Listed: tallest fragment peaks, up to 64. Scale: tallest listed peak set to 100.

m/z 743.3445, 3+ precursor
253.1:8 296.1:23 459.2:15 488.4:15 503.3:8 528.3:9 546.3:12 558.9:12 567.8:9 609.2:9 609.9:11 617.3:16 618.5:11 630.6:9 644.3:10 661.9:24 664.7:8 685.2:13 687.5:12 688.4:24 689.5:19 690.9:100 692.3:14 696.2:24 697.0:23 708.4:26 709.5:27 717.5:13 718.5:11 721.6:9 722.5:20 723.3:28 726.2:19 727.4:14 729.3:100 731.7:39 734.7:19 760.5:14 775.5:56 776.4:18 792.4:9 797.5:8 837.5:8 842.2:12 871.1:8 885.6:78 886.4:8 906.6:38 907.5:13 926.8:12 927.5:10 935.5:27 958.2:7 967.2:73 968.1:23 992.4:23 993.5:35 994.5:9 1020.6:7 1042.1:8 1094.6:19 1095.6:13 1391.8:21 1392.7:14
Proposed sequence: (carb)-DHYSYKPAETSMSAEELVK - very likely
Modifications: carbamylation on the N-terminus
Error: +0.6 ppm
Matched intensity: 58%
Cleavages seen: 15 of 18
Protein: Uncharacterized protein YjoA (yjoA, O34334)
Location: 28-46
Organism: Bacillus subtilis
Order not shown by the fragments: P7-A8, L17-K19
Marked peaks:
b2+ 296.1
b3+ 459.2
y4+ 488.4
b8++ 503.3
b4-H2O+ 528.3
b4+ 546.3
b9-H2O++ 558.9
b9++ 567.8
y5+ 617.3
b11++ or b17+++ 661.9
y13-H2O++ 687.5
y6+ 688.4
y18+++ 690.9
y13++ 696.2
y14++ 760.5
y7+ 775.5
y7+ iso1 776.4
b14-H2O++ 797.5
b6+ 837.5
y15++ 842.2
b15++ 871.1
y16++ 885.6
y8+ 906.6
y8+ iso1 907.5
b16++ 935.5
y17-H2O++ 958.2
y17++ 967.2
y9+ 993.5
y9+ iso1 994.5
y10+ 1094.6
y10+ iso1 1095.6
y13+ 1391.8
y13+ iso1 1392.7

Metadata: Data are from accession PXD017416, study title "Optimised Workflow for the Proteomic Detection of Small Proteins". The sample was sourced from Bacillus subtilis subsp. subtilis str. 168. Recorded for this sample: strain: 168 trp+; material: cells; extract: Lys-C digest; method: LTQ Orbitrap Elite, CID. For these spectra the fragmentation method was CID. Fragment masses are of low resolution, good to about 0.5 m/z.